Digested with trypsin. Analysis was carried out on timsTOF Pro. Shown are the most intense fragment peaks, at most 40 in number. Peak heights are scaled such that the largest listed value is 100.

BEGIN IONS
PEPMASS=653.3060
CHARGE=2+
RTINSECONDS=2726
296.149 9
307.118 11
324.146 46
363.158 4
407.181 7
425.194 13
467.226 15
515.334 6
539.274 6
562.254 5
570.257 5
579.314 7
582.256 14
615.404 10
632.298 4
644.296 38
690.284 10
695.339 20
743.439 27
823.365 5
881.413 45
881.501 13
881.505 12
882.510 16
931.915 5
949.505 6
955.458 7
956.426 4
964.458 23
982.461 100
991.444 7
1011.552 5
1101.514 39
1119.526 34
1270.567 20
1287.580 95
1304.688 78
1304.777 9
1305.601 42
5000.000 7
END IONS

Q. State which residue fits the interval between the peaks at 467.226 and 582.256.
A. The spacing comes out at 115.030. That corresponds to aspartate (D), residue mass 115.027.

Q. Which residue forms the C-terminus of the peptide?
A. Arginine (R).

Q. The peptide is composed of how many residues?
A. It has 9 residues.

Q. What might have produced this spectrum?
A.
* WHTWIDYER - 99%

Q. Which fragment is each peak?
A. y(7) 982.461, b(2) 324.146, y(6) 881.413, prec 1305.601, y(8)-H2O 1101.514, prec-H2O²⁺ 644.296, y(8) 1119.526, y(7)-H2O 964.458, y(5) 695.339, y(3) 467.226, y(4) 582.256, b(3) 425.194, a(2) 296.149, b(3)-H2O 407.181

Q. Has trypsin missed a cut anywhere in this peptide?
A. Missed cleavages: none.

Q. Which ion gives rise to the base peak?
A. The ion at m/z 982.461 is y(7), corresponding to the last 7 residues (TWIDYER), charge 1+.

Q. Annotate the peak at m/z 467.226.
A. The ion observed at m/z 467.226 is y(3). It represents the last 3 residues (YER), charge 1+.

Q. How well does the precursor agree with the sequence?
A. The calculated m/z is 653.3042, so the error is +2.8 ppm.